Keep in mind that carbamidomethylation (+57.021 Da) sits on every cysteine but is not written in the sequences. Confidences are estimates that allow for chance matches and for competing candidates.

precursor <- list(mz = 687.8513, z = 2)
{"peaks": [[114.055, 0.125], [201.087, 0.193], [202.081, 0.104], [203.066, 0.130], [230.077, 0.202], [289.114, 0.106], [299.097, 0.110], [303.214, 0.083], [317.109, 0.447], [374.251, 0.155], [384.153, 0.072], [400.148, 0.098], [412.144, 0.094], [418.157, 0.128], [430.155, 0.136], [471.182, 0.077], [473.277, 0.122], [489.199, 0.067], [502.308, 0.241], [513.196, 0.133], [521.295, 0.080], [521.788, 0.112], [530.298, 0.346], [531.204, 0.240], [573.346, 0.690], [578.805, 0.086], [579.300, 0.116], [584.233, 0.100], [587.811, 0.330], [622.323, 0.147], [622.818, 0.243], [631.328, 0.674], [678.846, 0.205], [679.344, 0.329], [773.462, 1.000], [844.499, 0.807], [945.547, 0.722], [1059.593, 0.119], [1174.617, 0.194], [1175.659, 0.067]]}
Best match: [+43.0058]-ASNNTASIAQARK
Probability: 0.90
Also possible: none found
Elemental formula: C54H95N21O21; Calculated mass: 1373.7011 Da; Matched intensity: 58%; Protein match: Guanine nucleotide-binding protein G(I)/G(S)/G(O) subunit gamma-2 (GNG2, P59768); Position in protein: 2-14; Organism: Homo sapiens; Precursor neutral mass: 1373.688 Da
Fragment ions:
202.08: b2
299.10: b3-NH3
303.21: y2
374.25: y3
473.28: y9(2+)
502.31: y4
521.30: y10-H2O(2+)
521.79: y10-NH3(2+)
530.30: y10(2+)
573.35: y5
578.81: y11-NH3(2+)
622.32: y12-NH3(2+)
678.85: precursor-H2O(2+)
679.34: precursor-NH3(2+)
773.46: y7
844.50: y8
945.55: y9
1059.59: y10

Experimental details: Sample: Homo sapiens. Proteins were cut into peptides with trypsin. Fragmentation mode: HCD.